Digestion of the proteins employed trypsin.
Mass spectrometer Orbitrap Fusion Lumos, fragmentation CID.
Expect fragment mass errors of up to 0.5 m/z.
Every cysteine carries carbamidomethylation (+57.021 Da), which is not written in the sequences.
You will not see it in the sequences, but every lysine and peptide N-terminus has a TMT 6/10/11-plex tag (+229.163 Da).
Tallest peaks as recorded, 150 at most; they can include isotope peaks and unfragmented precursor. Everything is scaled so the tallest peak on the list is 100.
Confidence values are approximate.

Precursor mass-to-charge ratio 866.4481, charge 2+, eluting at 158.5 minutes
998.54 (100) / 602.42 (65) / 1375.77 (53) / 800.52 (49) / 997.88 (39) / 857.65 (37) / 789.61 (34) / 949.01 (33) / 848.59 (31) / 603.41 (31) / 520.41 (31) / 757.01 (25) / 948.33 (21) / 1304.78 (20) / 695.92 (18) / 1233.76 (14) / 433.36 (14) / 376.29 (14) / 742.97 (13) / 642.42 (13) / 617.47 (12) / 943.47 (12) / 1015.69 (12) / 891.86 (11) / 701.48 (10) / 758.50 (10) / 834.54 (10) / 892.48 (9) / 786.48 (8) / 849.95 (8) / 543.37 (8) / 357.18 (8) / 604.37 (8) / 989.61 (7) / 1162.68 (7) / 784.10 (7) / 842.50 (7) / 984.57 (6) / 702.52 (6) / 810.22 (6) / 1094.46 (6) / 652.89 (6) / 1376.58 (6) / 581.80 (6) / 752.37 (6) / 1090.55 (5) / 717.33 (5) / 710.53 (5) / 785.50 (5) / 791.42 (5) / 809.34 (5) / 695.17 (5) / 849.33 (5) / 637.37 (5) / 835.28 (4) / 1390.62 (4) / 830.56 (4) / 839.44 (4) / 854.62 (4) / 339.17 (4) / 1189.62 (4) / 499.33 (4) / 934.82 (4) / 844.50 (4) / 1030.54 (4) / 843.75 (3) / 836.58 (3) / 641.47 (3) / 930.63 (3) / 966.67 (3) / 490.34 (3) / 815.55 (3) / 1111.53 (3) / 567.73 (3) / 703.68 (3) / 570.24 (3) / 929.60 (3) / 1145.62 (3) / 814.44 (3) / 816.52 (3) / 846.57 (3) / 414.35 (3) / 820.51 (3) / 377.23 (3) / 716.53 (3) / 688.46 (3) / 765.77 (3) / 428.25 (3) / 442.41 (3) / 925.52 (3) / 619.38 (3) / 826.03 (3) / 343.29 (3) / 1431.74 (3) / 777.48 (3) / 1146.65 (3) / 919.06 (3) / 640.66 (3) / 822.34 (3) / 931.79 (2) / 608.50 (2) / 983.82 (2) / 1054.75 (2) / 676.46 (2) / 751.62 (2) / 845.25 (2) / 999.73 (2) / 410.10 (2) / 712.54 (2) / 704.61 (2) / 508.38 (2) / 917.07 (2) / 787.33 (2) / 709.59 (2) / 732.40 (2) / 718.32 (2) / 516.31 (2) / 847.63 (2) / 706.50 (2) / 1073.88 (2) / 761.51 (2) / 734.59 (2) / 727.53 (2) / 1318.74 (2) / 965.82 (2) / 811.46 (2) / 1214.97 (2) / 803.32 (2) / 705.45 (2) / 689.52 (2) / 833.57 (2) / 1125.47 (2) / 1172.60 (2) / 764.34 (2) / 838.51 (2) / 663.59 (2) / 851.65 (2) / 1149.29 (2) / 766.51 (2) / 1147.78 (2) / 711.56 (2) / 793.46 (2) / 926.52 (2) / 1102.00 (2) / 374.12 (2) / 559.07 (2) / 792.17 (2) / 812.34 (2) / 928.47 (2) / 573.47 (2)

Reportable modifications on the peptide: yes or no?
No, none to report.

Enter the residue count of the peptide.
The peptide is 14 residues long.

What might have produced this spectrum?
- ALEVFPEFAAAHSN (99%)

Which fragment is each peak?
  339.17 y_3-H2O
  357.18 y_3
  414.35 b_2
  428.25 y_4
  499.33 y_5
  543.37 b_3
  570.24 y_6
  642.42 b_4
  717.33 y_7
  718.32 y_7 isotope
  757.01 b_12++
  761.51 a_5
  789.61 b_5
  800.52 b_13++
  857.65 parent-H2O++
  925.52 y_9-H2O
  943.47 y_9
  1015.69 b_7
  1090.55 y_10
  1162.68 b_8
  1172.60 y_11-NH3
  1189.62 y_11
  1233.76 b_9
  1304.78 b_10
  1318.74 y_12
  1375.77 b_11
  1376.58 b_11 isotope
  1431.74 y_13

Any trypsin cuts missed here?
No site was missed.